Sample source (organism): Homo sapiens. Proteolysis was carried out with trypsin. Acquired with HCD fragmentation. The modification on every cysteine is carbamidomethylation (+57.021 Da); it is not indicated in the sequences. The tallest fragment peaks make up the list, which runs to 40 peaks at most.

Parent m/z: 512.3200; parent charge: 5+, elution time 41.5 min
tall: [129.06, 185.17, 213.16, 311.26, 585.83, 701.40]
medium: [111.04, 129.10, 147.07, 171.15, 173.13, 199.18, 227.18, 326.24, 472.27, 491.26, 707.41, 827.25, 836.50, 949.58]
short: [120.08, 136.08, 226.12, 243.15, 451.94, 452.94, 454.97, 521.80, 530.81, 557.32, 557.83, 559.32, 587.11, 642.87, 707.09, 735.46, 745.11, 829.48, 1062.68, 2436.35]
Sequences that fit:
1. VLLLTGKPKPAGVLGAVNKPLSATGR	90%
PTMs: none; Molecular formula: C116H205N33O31; Monoisotopic mass: 2556.5479 Da; Share of listed intensity explained: 42%; Backbone bonds with an ion: 9 of 25; From protein: Sister chromatid cohesion protein PDS5 homolog A (PDS5A, Q29RF7); Position in protein: 1128-1153; Precursor neutral mass: 2556.564 Da; Order taken from the database: V1-L2, T5-L14, N18-K19, P20-L21, S22-R26
Ions assigned: 185.17 is a2, 213.16 is b2, 226.12 is int PAG, 326.24 is b3, 472.27 is y9^2, 491.26 is y5, 521.80 is y10^2, 557.32 is y11^2, 557.83 is y11^2 13C, 585.83 is y12^2, 701.40 is y7, 707.09 is y22^3, 707.41 is y22^3 13C